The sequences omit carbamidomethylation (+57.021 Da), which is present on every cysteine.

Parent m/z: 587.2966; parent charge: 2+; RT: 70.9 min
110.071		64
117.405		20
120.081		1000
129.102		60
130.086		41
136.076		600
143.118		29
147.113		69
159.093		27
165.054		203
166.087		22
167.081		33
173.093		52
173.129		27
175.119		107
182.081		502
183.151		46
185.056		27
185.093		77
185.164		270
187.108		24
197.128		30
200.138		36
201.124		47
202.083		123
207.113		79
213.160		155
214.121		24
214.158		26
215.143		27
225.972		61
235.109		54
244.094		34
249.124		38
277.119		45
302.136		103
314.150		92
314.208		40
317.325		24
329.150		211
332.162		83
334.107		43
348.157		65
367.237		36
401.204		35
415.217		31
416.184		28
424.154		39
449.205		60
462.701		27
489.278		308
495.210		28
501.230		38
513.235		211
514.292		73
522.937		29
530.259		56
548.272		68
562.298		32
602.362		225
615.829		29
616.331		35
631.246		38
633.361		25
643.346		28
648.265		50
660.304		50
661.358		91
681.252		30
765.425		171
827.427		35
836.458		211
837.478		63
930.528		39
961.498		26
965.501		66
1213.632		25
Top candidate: VITAEFPSFY [99%]
PTMs: none
Molecular formula: C58H80N10O16
Precursor error: +2.8 ppm
Explained intensity: 59%
Peptide ends: one end was not made by the enzyme
Peak labels: 120.081 is imm. F; 136.076 is imm. Y; 182.081 is y1; 185.164 is a2; 329.150 is y2; 513.235 is y4; 213.160 is b2; 302.136 is int. TAE; 314.150 is int. FPS-H2O; 661.358 is b6; 332.162 is int. FPS; 207.113 is int. SF-CO; 185.093 is int. PS; 514.292 is b5; 348.157 is int. AEF; 449.205 is int. TAEF; 235.109 is int. SF; 173.093 is int. TA; 660.304 is y5; 277.119 is int. EF; 314.208 is b3; 249.124 is int. EF-CO; 367.237 is b4-H2O; 827.427 is b8-H2O; 167.081 is int. PS-H2O; 415.217 is int. ITAE; 643.346 is b6-H2O; 416.184 is y3; 633.361 is a6

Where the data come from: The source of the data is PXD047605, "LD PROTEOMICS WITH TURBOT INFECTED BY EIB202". This one is from Scophthalmus maximus. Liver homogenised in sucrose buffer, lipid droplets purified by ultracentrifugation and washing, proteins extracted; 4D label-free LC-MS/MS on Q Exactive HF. Conditions of this sample: material: liver lipid droplets; time: 48 hours post-injection; treatment: PBS injection (control). Digestion was done with trypsin. Fragmentation by HCD; spectra measured on Q Exactive HF.